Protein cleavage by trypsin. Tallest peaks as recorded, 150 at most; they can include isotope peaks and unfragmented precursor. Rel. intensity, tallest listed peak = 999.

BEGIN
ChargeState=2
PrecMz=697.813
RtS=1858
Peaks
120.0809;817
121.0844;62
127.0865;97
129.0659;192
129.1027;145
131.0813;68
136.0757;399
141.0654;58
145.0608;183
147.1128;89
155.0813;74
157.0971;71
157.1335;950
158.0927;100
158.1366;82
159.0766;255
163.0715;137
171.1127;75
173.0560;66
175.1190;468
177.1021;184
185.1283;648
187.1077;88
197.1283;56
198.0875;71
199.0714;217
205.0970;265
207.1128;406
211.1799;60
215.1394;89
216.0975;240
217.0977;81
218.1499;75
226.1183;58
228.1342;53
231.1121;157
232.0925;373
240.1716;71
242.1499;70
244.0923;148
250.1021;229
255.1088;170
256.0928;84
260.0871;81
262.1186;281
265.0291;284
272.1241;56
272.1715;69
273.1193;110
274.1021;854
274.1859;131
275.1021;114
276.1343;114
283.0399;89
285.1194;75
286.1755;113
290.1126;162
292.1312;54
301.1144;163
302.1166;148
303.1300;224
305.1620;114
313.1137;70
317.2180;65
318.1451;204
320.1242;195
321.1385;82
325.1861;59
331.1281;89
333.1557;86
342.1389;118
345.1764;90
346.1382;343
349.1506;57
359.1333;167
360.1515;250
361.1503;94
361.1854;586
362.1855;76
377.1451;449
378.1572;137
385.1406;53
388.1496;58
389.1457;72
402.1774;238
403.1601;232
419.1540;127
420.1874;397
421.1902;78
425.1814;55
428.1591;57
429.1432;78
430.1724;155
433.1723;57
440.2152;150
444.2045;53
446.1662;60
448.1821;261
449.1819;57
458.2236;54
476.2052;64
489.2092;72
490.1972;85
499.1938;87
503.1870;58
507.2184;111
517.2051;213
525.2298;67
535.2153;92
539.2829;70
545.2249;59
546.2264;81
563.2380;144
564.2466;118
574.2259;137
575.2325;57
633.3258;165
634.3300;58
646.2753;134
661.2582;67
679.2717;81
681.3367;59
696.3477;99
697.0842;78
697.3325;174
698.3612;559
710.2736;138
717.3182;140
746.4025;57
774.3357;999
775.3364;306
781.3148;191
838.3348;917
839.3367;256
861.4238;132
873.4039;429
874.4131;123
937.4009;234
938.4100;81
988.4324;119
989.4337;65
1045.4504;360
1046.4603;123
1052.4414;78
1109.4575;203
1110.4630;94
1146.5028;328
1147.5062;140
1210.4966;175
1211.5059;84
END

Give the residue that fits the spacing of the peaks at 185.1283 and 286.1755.
It works out to 101.0472, which fits threonine (T) (residue mass 101.0477).

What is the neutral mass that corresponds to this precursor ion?
First m/z − 1.00728, then × 2: 1393.611 Da.

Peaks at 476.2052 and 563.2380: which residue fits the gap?
A difference of 87.0328 is observed; it matches serine (S), residue mass 87.0320.

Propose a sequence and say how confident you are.
ALTGDVGAM(+15.99)SDGER
Estimated confidence: very high
Next best: n/a

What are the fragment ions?
m/z 157.1335: a_2
m/z 158.0927: y_1-NH3
m/z 158.1366: a_2 isotope
m/z 175.1190: y_1
m/z 185.1283: b_2
m/z 228.1342: int(VGA)
m/z 256.0928: int(TGD-H2O)
m/z 260.0871: int(SDG)
m/z 272.1241: int(GDV)
m/z 274.1021: int(TGD)
m/z 286.1755: b_3
m/z 325.1861: b_4-H2O
m/z 361.1854: y_3
m/z 362.1855: y_3 isotope
m/z 440.2152: b_5-H2O
m/z 458.2236: b_5
m/z 476.2052: y_4
m/z 539.2829: b_6-H2O
m/z 545.2249: y_5-H2O
m/z 546.2264: y_11-H2O++
m/z 563.2380: y_5
m/z 646.2753: y_6-CH4SO
m/z 710.2736: y_6
m/z 717.3182: y_7-CH4SO
m/z 774.3357: y_8-CH4SO
m/z 775.3364: y_8-CH4SO isotope
m/z 781.3148: y_7
m/z 838.3348: y_8
m/z 839.3367: y_8 isotope
m/z 873.4039: y_9-CH4SO
m/z 874.4131: y_9-CH4SO isotope
m/z 937.4009: y_9
m/z 938.4100: y_9 isotope
m/z 988.4324: y_10-CH4SO
m/z 989.4337: y_10-CH4SO isotope
m/z 1045.4504: y_11-CH4SO
m/z 1046.4603: y_11-CH4SO isotope
m/z 1052.4414: y_10
m/z 1109.4575: y_11
m/z 1110.4630: y_11 isotope
m/z 1146.5028: y_12-CH4SO
m/z 1147.5062: y_12-CH4SO isotope
m/z 1210.4966: y_12
m/z 1211.5059: y_12 isotope

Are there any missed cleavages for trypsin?
Missed cleavages: none.

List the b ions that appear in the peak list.
b2, b3 and b5.

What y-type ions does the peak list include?
y1, y3, y4, y5, y6, y7, y8, y9, y10, y11 and y12.